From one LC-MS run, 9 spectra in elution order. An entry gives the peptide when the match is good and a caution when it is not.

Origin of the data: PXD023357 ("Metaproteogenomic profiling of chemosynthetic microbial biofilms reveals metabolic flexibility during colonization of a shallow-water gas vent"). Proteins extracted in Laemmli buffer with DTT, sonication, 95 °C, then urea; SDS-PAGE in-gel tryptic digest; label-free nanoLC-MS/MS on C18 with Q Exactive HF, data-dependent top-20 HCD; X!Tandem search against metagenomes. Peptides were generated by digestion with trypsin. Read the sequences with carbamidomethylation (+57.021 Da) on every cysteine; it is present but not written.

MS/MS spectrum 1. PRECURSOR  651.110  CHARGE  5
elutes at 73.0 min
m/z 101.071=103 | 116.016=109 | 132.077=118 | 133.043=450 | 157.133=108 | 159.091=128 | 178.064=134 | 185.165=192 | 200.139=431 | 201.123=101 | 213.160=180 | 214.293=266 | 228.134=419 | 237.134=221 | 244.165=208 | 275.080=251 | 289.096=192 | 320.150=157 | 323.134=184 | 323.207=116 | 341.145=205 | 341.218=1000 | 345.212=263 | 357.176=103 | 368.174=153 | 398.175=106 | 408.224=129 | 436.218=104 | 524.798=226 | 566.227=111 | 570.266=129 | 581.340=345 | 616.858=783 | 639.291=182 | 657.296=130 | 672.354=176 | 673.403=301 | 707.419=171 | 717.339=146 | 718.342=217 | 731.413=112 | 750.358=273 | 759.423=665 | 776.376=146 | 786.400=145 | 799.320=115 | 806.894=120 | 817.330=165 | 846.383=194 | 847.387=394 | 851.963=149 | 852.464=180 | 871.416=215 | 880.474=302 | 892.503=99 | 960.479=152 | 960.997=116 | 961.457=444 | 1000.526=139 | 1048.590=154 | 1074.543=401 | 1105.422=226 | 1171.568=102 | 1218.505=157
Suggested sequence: VHMTTSCCQINCGGQGDIAIN[Deamidated]VQHVKPPK as its M+1 isotope
Est. probability: 0.35
Other candidates: VHMTTSCCQIN[Deamidated]CGGQGDIAINVQHVKPPK as its M+1 isotope 0.30; VHMTTSCCQINCGGQ[Deamidated]GDIAINVQHVKPPK as its M+1 isotope 0.10; VHMTTSCCQINCGGQGDIAINVQ[Deamidated]HVKPPK as its M+1 isotope 0.10
Matched peaks, assuming the first: 341.218 [y3] | 133.043 [imm(C(cam))] | 275.080 [internal-CGG] | 1105.422 [b9] | 237.134 [b2] | 244.165 [y2] | 639.291 [b6-H2O] | 817.330 [b7] | 320.150 [b6-H2O++] | 1218.505 [b10] | 368.174 [b3] | 657.296 [b6] | 570.266 [b5] | 323.207 [y3-H2O] | 799.320 [b7-H2O] | 357.176 [internal-GDIA] | 101.071 [imm(Q)]

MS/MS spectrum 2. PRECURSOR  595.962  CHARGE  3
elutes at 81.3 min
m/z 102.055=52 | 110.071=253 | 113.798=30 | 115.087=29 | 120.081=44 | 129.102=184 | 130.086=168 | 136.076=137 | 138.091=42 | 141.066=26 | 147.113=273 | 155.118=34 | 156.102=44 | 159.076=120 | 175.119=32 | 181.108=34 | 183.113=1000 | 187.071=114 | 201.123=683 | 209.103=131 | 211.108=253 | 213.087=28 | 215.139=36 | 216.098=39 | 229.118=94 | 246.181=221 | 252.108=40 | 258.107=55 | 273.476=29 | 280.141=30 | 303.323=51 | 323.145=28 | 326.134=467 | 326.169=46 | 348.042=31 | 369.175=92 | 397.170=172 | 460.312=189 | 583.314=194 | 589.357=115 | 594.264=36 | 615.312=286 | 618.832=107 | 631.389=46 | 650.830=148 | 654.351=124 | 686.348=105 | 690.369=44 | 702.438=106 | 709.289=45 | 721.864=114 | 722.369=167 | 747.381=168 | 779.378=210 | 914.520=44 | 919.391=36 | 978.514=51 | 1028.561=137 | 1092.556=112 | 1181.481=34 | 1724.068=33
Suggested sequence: none found

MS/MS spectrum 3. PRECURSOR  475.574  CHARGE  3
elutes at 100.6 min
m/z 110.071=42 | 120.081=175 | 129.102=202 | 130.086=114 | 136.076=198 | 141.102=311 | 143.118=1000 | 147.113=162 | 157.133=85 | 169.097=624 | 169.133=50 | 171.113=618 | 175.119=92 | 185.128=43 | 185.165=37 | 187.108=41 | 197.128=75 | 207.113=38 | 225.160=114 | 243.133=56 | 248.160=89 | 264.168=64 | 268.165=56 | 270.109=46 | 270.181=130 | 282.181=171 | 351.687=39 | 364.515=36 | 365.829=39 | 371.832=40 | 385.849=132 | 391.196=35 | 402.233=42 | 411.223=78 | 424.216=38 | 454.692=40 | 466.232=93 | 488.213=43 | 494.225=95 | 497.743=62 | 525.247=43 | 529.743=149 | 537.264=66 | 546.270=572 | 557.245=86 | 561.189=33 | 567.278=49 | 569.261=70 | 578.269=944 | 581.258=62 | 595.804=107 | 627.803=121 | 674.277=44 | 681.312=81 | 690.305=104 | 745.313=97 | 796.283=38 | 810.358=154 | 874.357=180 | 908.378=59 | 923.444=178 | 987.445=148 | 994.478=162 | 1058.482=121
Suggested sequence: no confident match

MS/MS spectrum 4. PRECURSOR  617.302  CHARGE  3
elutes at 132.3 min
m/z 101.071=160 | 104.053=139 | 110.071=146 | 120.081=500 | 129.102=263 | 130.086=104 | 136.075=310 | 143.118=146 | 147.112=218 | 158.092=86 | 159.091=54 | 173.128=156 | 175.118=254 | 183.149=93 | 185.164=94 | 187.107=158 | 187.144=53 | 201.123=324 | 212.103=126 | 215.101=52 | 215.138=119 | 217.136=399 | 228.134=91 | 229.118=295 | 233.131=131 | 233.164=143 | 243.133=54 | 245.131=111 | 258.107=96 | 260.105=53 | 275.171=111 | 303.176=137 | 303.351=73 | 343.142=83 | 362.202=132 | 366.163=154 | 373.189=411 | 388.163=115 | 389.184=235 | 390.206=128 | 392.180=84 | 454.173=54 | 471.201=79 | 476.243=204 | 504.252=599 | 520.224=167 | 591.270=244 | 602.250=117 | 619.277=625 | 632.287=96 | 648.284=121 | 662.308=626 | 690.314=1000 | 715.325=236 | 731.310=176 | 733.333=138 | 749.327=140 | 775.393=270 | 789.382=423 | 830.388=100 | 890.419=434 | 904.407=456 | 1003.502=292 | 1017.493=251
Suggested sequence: MIQMQTVLDVADNSGAR as its M+1 isotope
Est. probability: 0.99
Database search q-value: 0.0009
Matched peaks: 690.314 [y7] | 619.277 [y6] | 504.252 [y5] | 904.407 [y9] | 789.382 [y8] | 373.189 [b3] | 217.136 [a2] | 201.123 [internal-TV] | 229.118 [internal-LD] | 175.118 [y1] | 1017.493 [y10] | 715.325 [b6-H2O] | 101.071 [imm(Q)] | 187.107 [internal-DV-CO] | 173.128 [internal-TV-CO] | 104.053 [imm(M)] | 733.333 [b6] | 303.176 [y3] | 390.206 [y4] | 602.250 [y6-NH3] | 388.163 [internal-QMQ] | 245.131 [b2] | 632.287 [b5] | 158.092 [y1-NH3] | 260.105 [internal-QM] | 215.101 [internal-DV]

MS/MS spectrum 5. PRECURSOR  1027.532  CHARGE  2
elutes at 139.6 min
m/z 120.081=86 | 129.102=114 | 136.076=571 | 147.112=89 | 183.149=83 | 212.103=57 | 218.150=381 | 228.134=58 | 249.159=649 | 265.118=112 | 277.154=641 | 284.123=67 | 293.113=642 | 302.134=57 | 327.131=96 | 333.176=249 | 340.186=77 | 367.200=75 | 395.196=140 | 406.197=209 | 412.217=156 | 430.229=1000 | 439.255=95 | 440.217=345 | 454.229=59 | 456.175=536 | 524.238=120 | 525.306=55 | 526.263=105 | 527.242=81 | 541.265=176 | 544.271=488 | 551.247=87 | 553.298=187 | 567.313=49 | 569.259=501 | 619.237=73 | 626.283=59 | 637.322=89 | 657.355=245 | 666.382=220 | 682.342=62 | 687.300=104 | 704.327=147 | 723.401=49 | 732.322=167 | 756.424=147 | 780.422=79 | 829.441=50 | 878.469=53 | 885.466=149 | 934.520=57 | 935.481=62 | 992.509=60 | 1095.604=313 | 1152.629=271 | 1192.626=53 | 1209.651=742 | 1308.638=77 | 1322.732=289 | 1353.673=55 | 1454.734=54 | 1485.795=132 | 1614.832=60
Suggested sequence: YIYEYLGGPIEVINPN[Deamidated]AK
Est. probability: 0.99
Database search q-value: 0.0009
Matched peaks: 430.229 [y4] | 1209.651 [y12] | 249.159 [a2] | 293.113 [internal-YE] | 277.154 [b2] | 136.076 [imm(Y)] | 456.175 [internal-YEY] | 569.259 [b4] | 544.271 [y5] | 218.150 [y2] | 440.217 [b3] | 1095.604 [y10] | 1322.732 [y13] | 1152.629 [y11] | 333.176 [y3] | 657.355 [y6] | 666.382 [internal-PIEVIN] | 406.197 [internal-IYE] | 541.265 [a4] | 732.322 [b5] | 412.217 [y4-H2O] | 885.466 [y8] | 704.327 [a5] | 756.424 [y7] | 1485.795 [y14] | 129.102 [y1-H2O] | 265.118 [internal-YE-CO] | 327.131 [internal-NPN[Deamidated]] | 439.255 [internal-PIEV] | 147.112 [y1] | 551.247 [b4-H2O] | 527.242 [y5-NH3] | 340.186 [internal-PIE] | 284.123 [internal-PN[Deamidated]A] | 1614.832 [y15] | 228.134 [internal-IN] | 212.103 [internal-NP] | 1192.626 [y12-NH3]

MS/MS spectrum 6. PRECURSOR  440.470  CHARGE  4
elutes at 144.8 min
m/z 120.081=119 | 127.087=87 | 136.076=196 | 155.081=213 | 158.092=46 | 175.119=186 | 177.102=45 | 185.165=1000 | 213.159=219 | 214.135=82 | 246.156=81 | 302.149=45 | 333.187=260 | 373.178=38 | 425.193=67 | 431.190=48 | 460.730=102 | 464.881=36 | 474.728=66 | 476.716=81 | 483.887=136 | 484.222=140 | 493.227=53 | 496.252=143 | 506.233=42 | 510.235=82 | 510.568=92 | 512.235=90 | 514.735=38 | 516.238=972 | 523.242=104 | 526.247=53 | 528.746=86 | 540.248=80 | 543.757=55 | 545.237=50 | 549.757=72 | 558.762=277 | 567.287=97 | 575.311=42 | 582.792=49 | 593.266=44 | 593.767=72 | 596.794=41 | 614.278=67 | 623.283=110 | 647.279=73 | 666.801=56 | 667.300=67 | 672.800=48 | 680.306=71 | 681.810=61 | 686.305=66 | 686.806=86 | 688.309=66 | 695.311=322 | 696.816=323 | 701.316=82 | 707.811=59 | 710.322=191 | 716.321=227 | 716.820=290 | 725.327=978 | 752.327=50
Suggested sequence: LVPGFEAPVMLAYSAR with a calcium ion in place of two protons (+37.947 Da); the site is not settled
Est. probability: 0.90
Matched peaks: 185.165 [a2] | 725.327 [y13++] | 696.816 [y12++] | 716.820 [y13-NH3++] | 333.187 [y3] | 716.321 [y13-H2O++] | 213.159 [b2] | 155.081 [internal-PG] | 136.076 [imm(Y)] | 175.119 [y1] | 496.252 [y4] | 120.081 [imm(F)] | 623.283 [y11++] | 567.287 [y5] | 127.087 [internal-PG-CO] | 246.156 [y2] | 614.278 [y11-H2O++] | 688.309 [y12-NH3++] | 752.327 [b7] | 158.092 [y1-NH3] | 302.149 [internal-PGF]

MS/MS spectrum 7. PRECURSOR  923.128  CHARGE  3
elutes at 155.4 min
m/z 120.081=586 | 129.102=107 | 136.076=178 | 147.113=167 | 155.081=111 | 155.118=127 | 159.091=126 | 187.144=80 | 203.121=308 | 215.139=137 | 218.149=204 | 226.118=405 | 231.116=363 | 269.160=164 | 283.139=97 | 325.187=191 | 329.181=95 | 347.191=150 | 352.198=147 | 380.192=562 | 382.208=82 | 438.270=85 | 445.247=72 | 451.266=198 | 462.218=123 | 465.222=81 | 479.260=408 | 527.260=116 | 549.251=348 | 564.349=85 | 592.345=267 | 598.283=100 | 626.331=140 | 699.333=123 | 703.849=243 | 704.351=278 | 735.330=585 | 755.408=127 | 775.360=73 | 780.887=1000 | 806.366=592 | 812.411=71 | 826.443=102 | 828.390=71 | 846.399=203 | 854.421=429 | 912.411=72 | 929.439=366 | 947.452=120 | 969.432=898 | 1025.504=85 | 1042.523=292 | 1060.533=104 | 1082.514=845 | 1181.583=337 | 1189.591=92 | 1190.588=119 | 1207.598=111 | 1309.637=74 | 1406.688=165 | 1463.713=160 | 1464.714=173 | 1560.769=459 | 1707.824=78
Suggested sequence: no reliable match

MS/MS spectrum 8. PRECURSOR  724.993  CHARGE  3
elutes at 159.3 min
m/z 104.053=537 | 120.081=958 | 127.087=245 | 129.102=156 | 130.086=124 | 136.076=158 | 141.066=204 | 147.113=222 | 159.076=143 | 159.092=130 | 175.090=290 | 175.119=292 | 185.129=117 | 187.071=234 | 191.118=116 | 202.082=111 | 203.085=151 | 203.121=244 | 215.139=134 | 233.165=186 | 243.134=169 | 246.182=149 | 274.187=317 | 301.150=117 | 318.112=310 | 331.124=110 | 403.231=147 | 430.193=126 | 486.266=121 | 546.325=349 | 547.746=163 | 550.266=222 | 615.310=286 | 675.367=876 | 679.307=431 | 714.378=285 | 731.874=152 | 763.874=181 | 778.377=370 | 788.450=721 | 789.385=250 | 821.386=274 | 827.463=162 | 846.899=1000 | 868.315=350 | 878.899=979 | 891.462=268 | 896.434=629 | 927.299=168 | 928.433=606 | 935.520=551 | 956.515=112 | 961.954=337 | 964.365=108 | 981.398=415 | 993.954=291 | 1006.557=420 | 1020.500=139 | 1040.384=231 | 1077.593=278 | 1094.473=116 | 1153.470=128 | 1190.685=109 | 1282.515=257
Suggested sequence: ADMVDDEELLELVEM[Oxidation]EVR + a sodium ion in place of a proton (+21.982 Da) (site open)
Est. probability: 0.90
Matched peaks: 846.899 [y14-CH4SO++] | 878.899 [y14++] | 896.434 [y15-CH4SO++] | 928.433 [y15++] | 104.053 [imm(M)] | 679.307 [y5] | 778.377 [y6] | 961.954 [y16-CH4SO++] | 274.187 [y2] | 318.112 [b3] | 175.119 [y1] | 993.954 [y16++] | 615.310 [y5-CH4SO] | 714.378 [y6-CH4SO] | 821.386 [y13++] | 891.462 [y7] | 1282.515 [b11] | 789.385 [y13-CH4SO++] | 187.071 [b2] | 1040.384 [b9] | 550.266 [y4] | 763.874 [y12++] | 927.299 [b8] | 827.463 [y7-CH4SO] | 731.874 [y12-CH4SO++] | 403.231 [y3] | 159.076 [a2] | 1020.500 [y8] | 1153.470 [b10] | 486.266 [y4-CH4SO]

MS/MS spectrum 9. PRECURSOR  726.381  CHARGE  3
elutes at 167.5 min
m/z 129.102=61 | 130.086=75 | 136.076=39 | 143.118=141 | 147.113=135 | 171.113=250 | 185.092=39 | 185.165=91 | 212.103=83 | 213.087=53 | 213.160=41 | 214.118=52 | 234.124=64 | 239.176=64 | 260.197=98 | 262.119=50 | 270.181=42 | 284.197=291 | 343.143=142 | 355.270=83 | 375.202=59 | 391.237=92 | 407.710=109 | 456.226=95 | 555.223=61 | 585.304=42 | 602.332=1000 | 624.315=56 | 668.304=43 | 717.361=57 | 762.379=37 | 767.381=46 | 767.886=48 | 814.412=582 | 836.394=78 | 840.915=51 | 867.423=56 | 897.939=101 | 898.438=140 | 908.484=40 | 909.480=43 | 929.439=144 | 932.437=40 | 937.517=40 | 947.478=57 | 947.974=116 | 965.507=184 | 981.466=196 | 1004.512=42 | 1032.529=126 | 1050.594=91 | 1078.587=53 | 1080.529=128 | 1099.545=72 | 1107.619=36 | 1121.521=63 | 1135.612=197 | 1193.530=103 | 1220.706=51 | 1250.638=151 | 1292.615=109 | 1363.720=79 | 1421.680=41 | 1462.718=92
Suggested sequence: IGLVNFLEGIGIDPDPNMIK and a sodium ion in place of a proton (+21.982 Da), position not fixed by the fragments
Est. probability: 0.90
Matched peaks: 602.332 [y5] | 814.412 [y7] | 284.197 [b3] | 171.113 [b2] | 1135.612 [b11] | 965.507 [b9] | 929.439 [y8] | 343.143 [internal-PNM] | 143.118 [a2] | 898.438 [y16++ isotope] | 147.113 [y1] | 1032.529 [y19++] | 947.974 [y17++ isotope] | 407.710 [y7++] | 897.939 [y16++] | 260.197 [y2] | 456.226 [internal-PNMI] | 391.237 [y3] | 185.165 [internal-LV-CO] | 1050.594 [a10] | 212.103 [internal-PN] | 1363.720 [b13] | 130.086 [y1-NH3] | 1099.545 [y10] | 234.124 [internal-NF-CO] | 555.223 [internal-PDPNM] | 129.102 [y1-H2O] | 375.202 [internal-NFL] | 947.478 [y17++] | 717.361 [y6] | 213.087 [internal-DP] | 1078.587 [b10] | 214.118 [internal-VN] | 840.915 [y15++] | 262.119 [internal-NF] | 767.886 [y14++ isotope] | 767.381 [y14++] | 668.304 [internal-PDPNMI] | 909.480 [b8 isotope] | 270.181 [internal-GLV] | 585.304 [y5-NH3] | 213.160 [internal-LV] | 937.517 [a9] | 908.484 [b8] | 185.092 [internal-DP-CO] | 1107.619 [a11]